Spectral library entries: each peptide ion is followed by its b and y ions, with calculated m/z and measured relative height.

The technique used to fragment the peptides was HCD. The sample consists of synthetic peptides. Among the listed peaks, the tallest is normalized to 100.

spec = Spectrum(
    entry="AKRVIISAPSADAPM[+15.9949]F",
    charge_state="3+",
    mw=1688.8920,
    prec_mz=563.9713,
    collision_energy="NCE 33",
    msms=[(166.09,44,"y(1)"),(200.14,1,"b(2)"),(284.70,3,"b(5)^2+"),(313.12,27,"y(2)"),(341.24,6,"b(6)^2+"),(356.24,3,"b(3)"),(384.76,4,"b(7)^2+"),(410.17,100,"y(3)"),(420.28,16,"b(8)^2+"),(455.31,5,"b(4)"),(468.80,10,"b(9)^2+"),(481.21,5,"y(4)"),(512.32,14,"b(10)^2+"),(547.84,11,"b(11)^2+"),(568.39,16,"b(5)"),(605.35,97,"b(12)^2+"),(640.87,73,"b(13)^2+"),(681.48,20,"b(6)"),(689.40,4,"b(14)^2+"),(762.91,3,"b(15)^2+"),(768.51,13,"b(7)"),(839.55,76,"b(8)"),(851.36,7,"y(8)"),(936.60,1,"b(9)"),(1023.63,2,"b(10)"),(1094.67,2,"b(11)"),(1209.69,7,"b(12)"),(1280.73,7,"b(13)")]
)

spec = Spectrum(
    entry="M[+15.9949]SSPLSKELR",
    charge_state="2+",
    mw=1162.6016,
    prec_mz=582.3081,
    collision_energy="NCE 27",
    msms=[(175.12,22,"y(1)"),(235.07,52,"b(2)"),(288.20,32,"y(2)"),(322.11,13,"b(3)"),(417.25,9,"y(3)"),(421.76,33,"y(7)^2+"),(465.27,30,"y(8)^2+"),(508.79,5,"y(9)^2+"),(545.34,7,"y(4)"),(632.37,20,"y(5)"),(745.46,7,"y(6)"),(842.51,100,"y(7)"),(876.41,18,"b(8)"),(929.54,32,"y(8)"),(989.50,5,"b(9)"),(1016.57,14,"y(9)")]
)

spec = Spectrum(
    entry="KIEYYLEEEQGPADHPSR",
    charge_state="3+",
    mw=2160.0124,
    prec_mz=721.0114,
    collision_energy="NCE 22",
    msms=[(175.12,7,"y(1)"),(242.19,25,"b(2)"),(248.63,31,"y(4)^2+"),(262.15,3,"y(2)"),(306.15,4,"y(5)^2+"),(359.20,63,"y(3)"),(371.23,20,"b(3)"),(390.19,67,"y(7)^2+"),(418.70,69,"y(8)^2+"),(470.24,4,"b(7)^2+"),(482.73,35,"y(9)^2+"),(496.26,27,"y(4)"),(534.29,14,"b(4)"),(534.77,6,"b(8)^2+"),(547.25,28,"y(10)^2+"),(611.29,12,"y(5)"),(611.78,26,"y(11)^2+"),(676.30,24,"y(12)^2+"),(682.33,7,"y(6)"),(691.83,23,"b(11)^2+"),(697.36,23,"b(5)"),(732.84,35,"y(13)^2+"),(740.35,3,"b(12)^2+"),(779.38,51,"y(7)"),(810.44,18,"b(6)"),(814.37,36,"y(14)^2+"),(833.39,4,"b(14)^2+"),(836.40,59,"y(8)"),(895.90,45,"y(15)^2+"),(901.92,43,"b(15)^2+"),(939.48,23,"b(7)"),(950.44,4,"b(16)^2+"),(960.42,100,"y(16)^2+"),(964.46,17,"y(9)"),(993.96,4,"b(17)^2+"),(1016.97,94,"y(17)^2+"),(1068.52,20,"b(8)"),(1093.50,5,"y(10)"),(1197.57,21,"b(9)"),(1325.63,13,"b(10)"),(1382.65,13,"b(11)"),(1665.76,6,"b(14)")]
)